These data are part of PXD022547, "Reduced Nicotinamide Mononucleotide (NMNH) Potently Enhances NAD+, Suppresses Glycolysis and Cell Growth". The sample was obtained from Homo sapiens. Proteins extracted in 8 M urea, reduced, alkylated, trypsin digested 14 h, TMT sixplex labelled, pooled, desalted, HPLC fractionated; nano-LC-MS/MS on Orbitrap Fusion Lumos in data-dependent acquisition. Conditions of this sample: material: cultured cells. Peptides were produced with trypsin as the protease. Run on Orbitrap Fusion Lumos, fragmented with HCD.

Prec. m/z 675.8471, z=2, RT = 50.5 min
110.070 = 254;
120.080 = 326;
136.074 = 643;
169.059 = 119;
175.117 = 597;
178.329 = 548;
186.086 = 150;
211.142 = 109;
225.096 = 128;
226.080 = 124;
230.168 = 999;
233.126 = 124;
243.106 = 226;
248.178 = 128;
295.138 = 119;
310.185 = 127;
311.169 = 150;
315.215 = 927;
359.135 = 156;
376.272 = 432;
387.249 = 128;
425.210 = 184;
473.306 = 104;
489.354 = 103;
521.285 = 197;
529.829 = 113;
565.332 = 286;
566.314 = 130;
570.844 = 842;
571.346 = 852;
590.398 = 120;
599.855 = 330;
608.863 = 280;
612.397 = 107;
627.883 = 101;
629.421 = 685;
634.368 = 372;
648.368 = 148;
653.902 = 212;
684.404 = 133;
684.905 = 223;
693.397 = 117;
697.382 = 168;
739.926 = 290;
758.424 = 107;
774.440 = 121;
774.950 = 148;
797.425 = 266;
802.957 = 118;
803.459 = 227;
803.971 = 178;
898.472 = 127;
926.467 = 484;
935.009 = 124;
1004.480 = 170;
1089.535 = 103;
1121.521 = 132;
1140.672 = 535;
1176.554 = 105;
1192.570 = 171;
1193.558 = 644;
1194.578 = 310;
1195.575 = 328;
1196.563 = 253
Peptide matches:
- [TMT6plex]-GSFLYEYSR (firm)
Modified residues: a TMT 6/10/11-plex tag on the N-terminus; Bond coverage: 6 of 8; From protein: Albumin (ALB, P02769); Precursor neutral mass: 1349.680 Da; Cleavage: one end was not made by the enzyme; Residues whose order the peaks leave open: G1-F3
Peak assignments: {"Imm-F": 120.080, "Imm-Y": 136.074, "y1": 175.117, "cleaved tag": 230.168, "y3": 425.210, "b3": 521.285, "b4": 634.368, "b5": 797.425, "a6": 898.472, "b6": 926.467, "b7": 1089.535, "b8": 1176.554}